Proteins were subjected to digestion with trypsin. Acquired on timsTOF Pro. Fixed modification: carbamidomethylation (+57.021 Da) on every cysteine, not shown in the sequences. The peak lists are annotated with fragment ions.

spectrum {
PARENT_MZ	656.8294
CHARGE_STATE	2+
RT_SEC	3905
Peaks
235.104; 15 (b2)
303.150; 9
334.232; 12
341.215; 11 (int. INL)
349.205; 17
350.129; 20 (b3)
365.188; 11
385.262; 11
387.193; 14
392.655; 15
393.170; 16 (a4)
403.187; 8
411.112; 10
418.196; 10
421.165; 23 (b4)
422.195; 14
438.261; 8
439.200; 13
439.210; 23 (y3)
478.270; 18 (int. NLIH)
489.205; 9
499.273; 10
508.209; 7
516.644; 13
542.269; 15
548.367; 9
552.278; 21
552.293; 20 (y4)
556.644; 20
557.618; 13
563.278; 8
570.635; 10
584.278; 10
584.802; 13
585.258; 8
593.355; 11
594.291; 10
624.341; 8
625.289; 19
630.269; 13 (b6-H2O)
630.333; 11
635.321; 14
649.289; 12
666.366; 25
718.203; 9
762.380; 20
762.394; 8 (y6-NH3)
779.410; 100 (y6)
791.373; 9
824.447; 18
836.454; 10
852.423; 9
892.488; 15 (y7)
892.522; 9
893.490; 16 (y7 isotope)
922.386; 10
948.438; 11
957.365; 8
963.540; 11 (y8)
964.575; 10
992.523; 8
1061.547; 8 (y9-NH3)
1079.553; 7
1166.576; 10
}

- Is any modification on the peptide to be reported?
  No modification to report.

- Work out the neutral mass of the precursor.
  Subtract 1.00728 from the m/z and multiply the result by 2: 1311.644 Da.

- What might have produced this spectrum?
  1. FSDAINLIHPW (prob. 0.99)

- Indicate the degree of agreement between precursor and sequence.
  Calculation gives m/z 656.8379, hence an error of -12.9 ppm.

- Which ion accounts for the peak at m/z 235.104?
  m/z 235.104 represents b2, namely the first 2 residues (FS), charge 1+.

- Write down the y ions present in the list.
  y3, y4, y6, y7 and y8.

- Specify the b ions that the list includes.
  b2, b3 and b4.